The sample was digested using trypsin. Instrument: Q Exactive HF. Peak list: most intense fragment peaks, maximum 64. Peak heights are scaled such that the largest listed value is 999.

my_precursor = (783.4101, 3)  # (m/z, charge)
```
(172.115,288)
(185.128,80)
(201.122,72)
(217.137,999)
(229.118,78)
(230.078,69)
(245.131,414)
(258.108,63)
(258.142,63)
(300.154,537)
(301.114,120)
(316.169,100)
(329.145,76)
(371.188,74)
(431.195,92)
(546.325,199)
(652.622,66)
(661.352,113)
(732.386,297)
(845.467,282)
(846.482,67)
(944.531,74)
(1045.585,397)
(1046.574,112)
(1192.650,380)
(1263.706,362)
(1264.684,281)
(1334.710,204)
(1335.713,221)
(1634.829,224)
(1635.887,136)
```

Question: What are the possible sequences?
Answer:
1. MLADLAVNDAAAFTVLADAAKEK (firm, 99%)

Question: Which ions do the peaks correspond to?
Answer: 185.128 internal LA; 201.122 internal TV; 217.137 a2; 229.118 internal DL; 230.078 internal ND; 245.131 b2; 258.108 internal DAA; 258.142 y2-18; 300.154 internal LAD; 301.114 internal NDA; 316.169 b3; 329.145 internal VND; 371.188 internal ADLA; 431.195 b4; 546.325 y5; 661.352 y6; 732.386 y7; 845.467 y8; 944.531 y9; 1045.585 y10; 1192.650 y11; 1263.706 y12; 1334.710 y13; 1335.713 y13 13C; 1634.829 y16

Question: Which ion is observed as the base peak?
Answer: m/z 217.137, ion a2, the first 2 residues (ML), charge 1+, minus CO.

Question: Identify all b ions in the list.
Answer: b2, b3 and b4.

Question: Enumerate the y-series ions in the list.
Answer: y5, y6, y7, y8, y9, y10, y11, y12, y13 and y16.

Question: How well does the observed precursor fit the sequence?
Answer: Using the theoretical m/z of 783.4104, one obtains an error of -0.4 ppm.